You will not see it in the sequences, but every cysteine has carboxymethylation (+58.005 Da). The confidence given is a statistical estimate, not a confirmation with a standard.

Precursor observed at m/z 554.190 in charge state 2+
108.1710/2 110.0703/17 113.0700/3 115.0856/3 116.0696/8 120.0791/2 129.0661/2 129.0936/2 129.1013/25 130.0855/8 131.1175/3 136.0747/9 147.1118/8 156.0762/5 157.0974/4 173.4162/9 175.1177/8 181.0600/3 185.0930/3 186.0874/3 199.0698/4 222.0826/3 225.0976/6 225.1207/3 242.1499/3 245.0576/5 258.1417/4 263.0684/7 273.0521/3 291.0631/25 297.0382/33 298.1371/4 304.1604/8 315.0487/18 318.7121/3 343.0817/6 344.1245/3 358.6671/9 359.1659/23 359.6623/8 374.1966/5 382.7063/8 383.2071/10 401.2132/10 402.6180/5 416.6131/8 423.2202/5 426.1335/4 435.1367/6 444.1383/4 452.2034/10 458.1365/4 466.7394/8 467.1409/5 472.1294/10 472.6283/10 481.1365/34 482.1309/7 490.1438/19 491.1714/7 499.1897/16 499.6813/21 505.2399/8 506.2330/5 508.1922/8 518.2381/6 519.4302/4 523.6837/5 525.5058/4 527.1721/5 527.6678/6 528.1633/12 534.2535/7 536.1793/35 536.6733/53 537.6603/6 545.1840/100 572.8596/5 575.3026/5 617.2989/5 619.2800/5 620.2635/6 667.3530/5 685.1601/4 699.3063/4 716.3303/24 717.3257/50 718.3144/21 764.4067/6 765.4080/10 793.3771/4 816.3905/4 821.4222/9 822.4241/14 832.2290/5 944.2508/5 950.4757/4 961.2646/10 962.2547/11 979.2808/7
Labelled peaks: no assignments
Proposed peptide: unknown

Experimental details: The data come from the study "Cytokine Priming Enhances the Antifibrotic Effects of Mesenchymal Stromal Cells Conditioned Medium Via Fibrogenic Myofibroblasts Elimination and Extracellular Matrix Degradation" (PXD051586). The sample is from Homo sapiens. Digestion: trypsin. Which instrument? Orbitrap Fusion.